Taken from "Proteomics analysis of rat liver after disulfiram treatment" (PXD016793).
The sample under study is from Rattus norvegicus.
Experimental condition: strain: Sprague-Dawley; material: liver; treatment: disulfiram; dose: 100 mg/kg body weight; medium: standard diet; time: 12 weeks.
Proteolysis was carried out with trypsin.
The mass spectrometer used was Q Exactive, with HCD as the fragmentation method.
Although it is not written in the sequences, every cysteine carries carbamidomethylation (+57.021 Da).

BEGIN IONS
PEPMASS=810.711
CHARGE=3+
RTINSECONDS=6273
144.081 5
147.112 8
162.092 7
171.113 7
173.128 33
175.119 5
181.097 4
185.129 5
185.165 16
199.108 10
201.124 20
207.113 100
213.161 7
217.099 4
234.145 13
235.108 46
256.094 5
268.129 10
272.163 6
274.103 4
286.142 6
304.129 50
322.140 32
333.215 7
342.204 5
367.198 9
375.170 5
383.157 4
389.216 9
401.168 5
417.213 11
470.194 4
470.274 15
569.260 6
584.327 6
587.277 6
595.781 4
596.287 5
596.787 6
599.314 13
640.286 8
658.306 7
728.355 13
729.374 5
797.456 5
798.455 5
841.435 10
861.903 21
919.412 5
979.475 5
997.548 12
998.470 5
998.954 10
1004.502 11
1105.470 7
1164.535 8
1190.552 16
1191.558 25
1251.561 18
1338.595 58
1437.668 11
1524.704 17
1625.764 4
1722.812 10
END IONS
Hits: {"SFSIASDPTSVSSCYLEEHVSK": "almost certain"}
Bond coverage: 18 of 21
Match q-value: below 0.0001
Residues whose order the peaks leave open: S1-F2, I4-S6
Fragment annotation:
- y1, 147.112
- int PT-CO, 171.113
- int SI-CO, 173.128
- int PT-H2O, 181.097
- int IA, 185.129
- int PT, 199.108
- int SI, 201.124
- a2, 207.113
- b2-H2O, 217.099
- y2, 234.145
- b2, 235.108
- int ASD-H2O, 256.094
- int PTS-H2O, 268.129
- int SIA, 272.163
- int ASD, 274.103
- int PTS, 286.142
- b3-H2O, 304.129
- b3, 322.140
- y3, 333.215
- int SDPT, 401.168
- b4-H2O, 417.213
- y4, 470.274
- y5, 599.314
- y6, 728.355
- y7, 841.435
- y15++, 861.903
- y16++, 919.412
- y8, 1004.502
- y9, 1164.535
- y10, 1251.561
- y11, 1338.595
- y12, 1437.668
- y13, 1524.704
- y14, 1625.764
- y15, 1722.812